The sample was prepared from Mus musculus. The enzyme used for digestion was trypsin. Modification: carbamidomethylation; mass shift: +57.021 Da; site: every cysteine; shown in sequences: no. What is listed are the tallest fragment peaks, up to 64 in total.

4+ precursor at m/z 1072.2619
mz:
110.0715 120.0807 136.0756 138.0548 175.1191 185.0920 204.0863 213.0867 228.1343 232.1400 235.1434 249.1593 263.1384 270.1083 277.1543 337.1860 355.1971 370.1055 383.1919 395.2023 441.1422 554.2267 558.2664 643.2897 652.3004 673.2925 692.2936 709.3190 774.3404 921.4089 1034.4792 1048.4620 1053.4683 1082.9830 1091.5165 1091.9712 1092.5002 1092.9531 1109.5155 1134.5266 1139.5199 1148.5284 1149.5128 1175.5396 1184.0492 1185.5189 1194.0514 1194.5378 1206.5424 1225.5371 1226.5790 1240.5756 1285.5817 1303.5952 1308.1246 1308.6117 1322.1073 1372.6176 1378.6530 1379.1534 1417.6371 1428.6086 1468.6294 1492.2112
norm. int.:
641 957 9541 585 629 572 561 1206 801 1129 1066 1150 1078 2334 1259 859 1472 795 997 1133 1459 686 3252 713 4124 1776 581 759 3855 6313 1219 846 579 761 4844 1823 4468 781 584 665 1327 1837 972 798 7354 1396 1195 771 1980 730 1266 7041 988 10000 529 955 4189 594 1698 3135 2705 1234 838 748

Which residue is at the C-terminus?
The residue is arginine (R).

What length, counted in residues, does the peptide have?
Number of residues: 37.

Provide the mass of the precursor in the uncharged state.
With 1.00728 as the proton mass, (m/z − 1.00728) × 4 = 4285.018 Da.

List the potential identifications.
VYYSAGPKDEDQDYIVDHSIAIYLLNPDGLFTDYYGR, confident, 99%

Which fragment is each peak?
175.12 y1, 232.14 y2, 395.20 y3, 558.27 y4, 673.29 y5, 774.34 y6, 921.41 y7, 1034.48 y8, 1091.52 y9, 1206.54 y10, 1303.60 y11, 652.30 y11 2+, 1417.64 y12, 709.32 y12 2+, 263.14 b2, 1225.54 b11, 1468.63 b13, 1048.46 b18 2+, 1091.97 b19 2+, 1148.53 b20 2+, 1184.05 b21 2+, 1240.58 b22 2+, 1322.11 b23 2+, 1378.65 b24 2+, 1492.21 b26 2+, 1285.58 y11-H2O, 643.29 y11-H2O 2+, 1092.50 b10-H2O, 1082.98 b19-H2O 2+, 1139.52 b20-H2O 2+, 1175.54 b21-NH3 2+, 235.14 a2, 185.09 PD-CO internal, 213.09 PD internal, 228.13 LN internal, 249.16 YI-CO internal, 270.11 PDG internal, 277.15 YI internal, 383.19 PDGL internal, 110.07 immonium H, 120.08 immonium F, 136.08 immonium Y, 1379.15 b24 2+ iso1

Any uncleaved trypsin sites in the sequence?
1, located after K8.

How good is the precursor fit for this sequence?
The computed m/z is 1072.2615; the error is therefore +0.4 ppm.

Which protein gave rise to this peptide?
Protein SCO2 homolog, mitochondrial (Sco2, Q8VCL2), residues 196 to 232.

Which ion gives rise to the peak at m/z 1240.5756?
The annotation at m/z 1240.5756 is b22 2+, which stands for the first 22 residues (VYYSAGPKDEDQDYIVDHSIAI), charge 2+.